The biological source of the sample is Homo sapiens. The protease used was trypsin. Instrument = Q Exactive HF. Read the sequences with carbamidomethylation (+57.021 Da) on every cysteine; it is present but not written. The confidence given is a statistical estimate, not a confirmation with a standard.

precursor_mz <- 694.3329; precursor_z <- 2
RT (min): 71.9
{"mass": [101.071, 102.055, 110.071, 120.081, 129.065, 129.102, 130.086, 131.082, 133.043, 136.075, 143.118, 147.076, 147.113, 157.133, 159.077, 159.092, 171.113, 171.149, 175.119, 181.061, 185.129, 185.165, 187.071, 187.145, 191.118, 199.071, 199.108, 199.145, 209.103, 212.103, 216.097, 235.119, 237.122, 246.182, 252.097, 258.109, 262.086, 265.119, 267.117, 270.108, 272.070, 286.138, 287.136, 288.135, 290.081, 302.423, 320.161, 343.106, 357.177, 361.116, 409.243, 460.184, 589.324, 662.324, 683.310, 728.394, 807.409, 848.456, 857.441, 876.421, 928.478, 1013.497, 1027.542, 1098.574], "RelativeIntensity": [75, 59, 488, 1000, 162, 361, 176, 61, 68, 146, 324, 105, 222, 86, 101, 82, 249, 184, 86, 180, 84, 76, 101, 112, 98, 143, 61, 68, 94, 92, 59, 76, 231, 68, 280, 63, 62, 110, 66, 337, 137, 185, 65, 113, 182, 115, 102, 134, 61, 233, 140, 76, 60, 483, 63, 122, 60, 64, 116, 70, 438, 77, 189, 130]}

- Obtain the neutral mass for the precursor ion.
  1386.651 Da [(m/z − 1.00728) × 2].

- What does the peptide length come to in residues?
  12 residues in total.

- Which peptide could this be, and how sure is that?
  [+42.0106]-SCAVAEYGVYVK
Confidence: very likely, 85%
Could also be: none of these (long shot, 15%)

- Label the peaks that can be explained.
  [(102.055, "a1"), (129.102, "y1-H2O"), (130.086, "y1-NH3"), (133.043, "C(cam) immonium"), (136.075, "Y immonium"), (147.113, "y1"), (246.182, "y2"), (262.086, "a2"), (272.070, "b2-H2O"), (290.081, "b2"), (320.161, "internal YGV"), (343.106, "b3-H2O"), (361.116, "b3"), (409.243, "y3"), (460.184, "b4"), (728.394, "y6"), (857.441, "y7"), (928.478, "y8"), (1027.542, "y9"), (1098.574, "y10")]